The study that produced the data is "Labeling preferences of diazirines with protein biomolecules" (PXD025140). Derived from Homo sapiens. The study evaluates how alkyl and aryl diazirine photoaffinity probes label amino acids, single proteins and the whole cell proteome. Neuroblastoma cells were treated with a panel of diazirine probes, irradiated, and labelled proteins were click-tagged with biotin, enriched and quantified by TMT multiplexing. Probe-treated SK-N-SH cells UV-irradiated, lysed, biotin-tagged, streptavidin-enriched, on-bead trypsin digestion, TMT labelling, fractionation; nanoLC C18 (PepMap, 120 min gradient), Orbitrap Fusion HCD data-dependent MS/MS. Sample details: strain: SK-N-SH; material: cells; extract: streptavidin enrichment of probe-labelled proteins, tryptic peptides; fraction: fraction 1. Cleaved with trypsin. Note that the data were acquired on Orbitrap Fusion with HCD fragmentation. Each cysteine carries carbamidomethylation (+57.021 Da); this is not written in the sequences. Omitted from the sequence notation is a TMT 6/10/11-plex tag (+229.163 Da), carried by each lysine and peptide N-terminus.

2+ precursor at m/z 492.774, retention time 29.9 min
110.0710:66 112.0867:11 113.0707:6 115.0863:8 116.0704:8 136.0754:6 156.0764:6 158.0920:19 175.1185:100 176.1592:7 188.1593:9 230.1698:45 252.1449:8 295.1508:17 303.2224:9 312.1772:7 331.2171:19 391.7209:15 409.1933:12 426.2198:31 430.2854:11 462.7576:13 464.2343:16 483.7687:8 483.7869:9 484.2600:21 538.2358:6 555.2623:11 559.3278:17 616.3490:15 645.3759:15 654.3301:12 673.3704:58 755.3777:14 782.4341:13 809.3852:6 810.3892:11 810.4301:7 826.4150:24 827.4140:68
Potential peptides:
  TVEGGHR (prob. 99%)
Intensity explained: 69%
Bonds covered: 6 of 6
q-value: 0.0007
Source protein: Prohibitin-2 (PHB2, Q99623)
Termini: one end was not made by the enzyme
Order not fixed by the main ion series: none
Interpreted peaks:
110.0710 66 Imm-H
112.0867 11 Imm-R-NH3
113.0707 6 ?
115.0863 8 ?
116.0704 8 ?
136.0754 6 ?
156.0764 6 ?
158.0920 19 y1-NH3
175.1185 100 y1
176.1592 7 ?
188.1593 9 ?
230.1698 45 intact tag
252.1449 8 ?
295.1508 17 y2-NH3
303.2224 9 a1
312.1772 7 y2
331.2171 19 b1
391.7209 15 ?
409.1933 12 y4-NH3
426.2198 31 y4
430.2854 11 b2
462.7576 13 ?
464.2343 16 ?
483.7687 8 p-H2O(2+)
483.7869 9 ?
484.2600 21 p-NH3(2+)
538.2358 6 y5-NH3
555.2623 11 y5
559.3278 17 b3
616.3490 15 b4
645.3759 15 a5
654.3301 12 y6
673.3704 58 b5
755.3777 14 ?
782.4341 13 a6
809.3852 6 ?
810.3892 11 ?
810.4301 7 b6
826.4150 24 ?
827.4140 68 ?